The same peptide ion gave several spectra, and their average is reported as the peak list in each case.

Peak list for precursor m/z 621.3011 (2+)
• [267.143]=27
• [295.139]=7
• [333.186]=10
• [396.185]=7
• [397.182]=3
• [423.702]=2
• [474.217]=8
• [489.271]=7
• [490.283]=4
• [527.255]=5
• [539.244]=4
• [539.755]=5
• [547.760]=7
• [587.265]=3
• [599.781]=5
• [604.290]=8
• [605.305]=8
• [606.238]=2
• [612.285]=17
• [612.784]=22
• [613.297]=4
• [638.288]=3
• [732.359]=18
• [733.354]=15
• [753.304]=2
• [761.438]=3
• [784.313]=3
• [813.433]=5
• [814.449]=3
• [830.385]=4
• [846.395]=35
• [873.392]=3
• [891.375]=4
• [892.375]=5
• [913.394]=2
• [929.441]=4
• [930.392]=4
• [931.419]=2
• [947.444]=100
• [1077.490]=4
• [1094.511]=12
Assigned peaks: 267.143 a2 | 295.139 b2 | 333.186 y2 | 396.185 b3 | 397.182 b3 13C | 423.702 y7^2+ | 474.217 y8^2+ | 489.271 y4 | 539.244 y9-17^2+ | 539.755 y9-17^2+ 13C | 547.760 y9^2+ | 587.265 y5-17 | 604.290 y5 | 612.285 prec-18^2+ | 612.784 prec-17^2+ | 638.288 b5 | 732.359 y6 | 733.354 y6 13C | 753.304 b6 | 846.395 y7 | 891.375 b8-18 | 892.375 b8-17 | 929.441 y8-18 | 947.444 y8 | 1094.511 y9
Rank 1: FFTNQDGVWK
ID confidence: 0.99
Chemical formula: C59H80N14O16
Calculated monoisotopic mass: 1240.5877 Da
Explained intensity: 85%
Order taken from the database: G7-V8, W9-K10

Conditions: Organism of origin: Zea mays. Spectra were acquired by CID fragmentation.